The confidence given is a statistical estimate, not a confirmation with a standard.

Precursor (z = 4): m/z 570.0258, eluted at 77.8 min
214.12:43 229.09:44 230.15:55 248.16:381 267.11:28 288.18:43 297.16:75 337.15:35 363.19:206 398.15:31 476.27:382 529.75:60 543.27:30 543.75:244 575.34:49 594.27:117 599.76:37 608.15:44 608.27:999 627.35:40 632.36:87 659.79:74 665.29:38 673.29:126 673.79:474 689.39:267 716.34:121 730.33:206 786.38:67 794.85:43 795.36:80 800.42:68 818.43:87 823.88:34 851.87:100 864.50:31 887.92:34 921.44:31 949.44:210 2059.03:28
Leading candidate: TREGNDLYHEMIEGGVIDTK (prob. 0.99)
Mods: none | Chemical formula: C96H153N27O35S | Precursor mass error: -0.1 ppm | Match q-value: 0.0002 | Protein: ATP synthase subunit beta (RvY_01493-1, A0A1D1UKE3) | Location: 259-278 | Organism: Ramazzottius varieornatus | Precursor neutral mass: 2276.074 Da
Identified fragments: 214.12 internal GGV | 230.15 y2-H2O | 248.16 y2 | 267.11 internal HE | 288.18 y5^2 | 337.15 b6^2 | 363.19 y3 | 398.15 internal HEM | 476.27 y4 | 543.75 b9^2 | 575.34 y5 | 599.76 b10-NH3^2 | 608.27 b10^2 | 632.36 y6 | 665.29 b11-NH3^2 | 673.29 b6 | 673.79 b11^2 | 689.39 y7 | 730.33 b12^2 | 786.38 b7 | 794.85 b13^2 | 795.36 b13^2 isotope | 800.42 y8-H2O | 818.43 y8 | 851.87 b15^2 | 921.44 a8 | 949.44 b8

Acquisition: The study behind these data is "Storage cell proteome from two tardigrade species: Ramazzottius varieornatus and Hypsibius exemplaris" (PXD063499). Organisms in this study: Ramazzottius varieornatus and Hypsibius exemplaris. Sample conditions: material: storage cells; treatment: starved 48 h. Digest: trypsin. Instrument: Orbitrap Exploris 480; fragmentation: HCD.